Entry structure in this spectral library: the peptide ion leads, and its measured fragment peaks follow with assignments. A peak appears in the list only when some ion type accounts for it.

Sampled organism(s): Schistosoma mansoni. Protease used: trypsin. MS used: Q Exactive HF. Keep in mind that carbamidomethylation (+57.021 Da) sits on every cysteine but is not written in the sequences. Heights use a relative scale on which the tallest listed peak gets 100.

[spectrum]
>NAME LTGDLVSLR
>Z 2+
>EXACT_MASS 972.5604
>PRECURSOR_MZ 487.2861
m/e|intensity (%)|Annotation
86.0969|100|Imm-L/I
759.4346|73|y7
860.4800|43|y8
587.3858|39|y5
187.1438|24|a2
474.3024|17|y4
72.0812|15|Imm-V
175.1185|12|y1
215.1382|11|b2
375.2338|11|y3
702.4144|8|y6
74.0606|6|Imm-T
274.1022|5|internal TGD
197.1279|4|b2-H2O
201.1230|3|internal SL
286.1385|3|internal GDL
358.2075|2|y3-NH3
159.0761|2|internal TG
173.1280|2|internal SL-CO
842.4733|2|y8-H2O
Conf.: 99%

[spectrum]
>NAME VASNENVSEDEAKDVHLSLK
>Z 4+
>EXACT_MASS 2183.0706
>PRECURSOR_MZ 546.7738
m/e|intensity (%)|Annotation
260.1960|100|y2
811.4673|58|y7
171.1122|57|b2
347.2287|51|y3
696.4404|47|y6
1010.5951|34|y9
460.3114|30|y4
597.3718|29|y5
240.1337|28|b3-H2O
258.1452|19|b3
242.1856|13|y2-H2O
615.2708|13|b6
331.1256|11|internal SNE
332.1066|11|internal SED
402.1597|8|internal ASNE
Conf.: 99%

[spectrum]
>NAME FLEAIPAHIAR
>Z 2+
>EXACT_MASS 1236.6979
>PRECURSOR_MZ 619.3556
m/e|intensity (%)|Annotation
664.3876|100|y6
86.0967|78|Imm-L/I
120.0807|58|Imm-F
977.5482|55|y9
233.1644|32|a2
848.5078|20|y8
175.1184|19|y1
461.2394|15|b4
261.1596|14|b2
390.2029|12|b3
777.4749|7|y7
110.0715|5|Imm-H
102.0549|5|Imm-E
Conf.: 99%

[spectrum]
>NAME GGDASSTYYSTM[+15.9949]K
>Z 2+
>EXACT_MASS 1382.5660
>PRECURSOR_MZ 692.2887
m/e|intensity (%)|Annotation
230.0767|100|b3
932.4362|45|y8-CH4SO
129.1024|29|y1-H2O
1083.4612|29|y9
418.2298|29|y4-CH4SO
645.2904|28|y5
482.2292|28|y4
1019.4703|24|y9-CH4SO
115.0503|21|b2
581.2916|19|y5-CH4SO
294.1472|17|y2
147.1127|11|y1
130.0864|9|y1-NH3
Conf.: 99%

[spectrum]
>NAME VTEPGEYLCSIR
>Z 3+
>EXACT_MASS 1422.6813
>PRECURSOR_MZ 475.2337
m/e|intensity (%)|Annotation
535.2646|100|y4
136.0754|48|Imm-Y
648.3481|39|y5
284.1233|26|internal EPG
811.4118|22|y6
375.2342|21|y3
175.1186|18|y1
997.4723|14|y8
173.1280|10|a2
447.1863|9|internal PGEY
187.0710|8|internal GE
613.2788|7|b6
155.0810|7|internal PG
183.1125|7|b2-H2O
201.1229|7|b2
518.2401|6|y4-NH3
133.0431|5|Imm-C(cam)
102.0549|5|Imm-E
312.1552|4|b3-H2O
1094.5248|4|y9
288.2029|4|y2
758.3344|4|b7-H2O
350.1348|3|internal GEY
776.3416|3|b7
343.1436|3|internal LCS-H2O
271.1757|3|y2-NH3
361.1535|3|internal LCS
595.2691|2|b6-H2O
517.2549|2|y4-H2O
979.4613|2|y8-H2O
358.2073|2|y3-NH3
127.0864|2|internal PG-CO
248.0698|1|internal CS
Conf.: 99%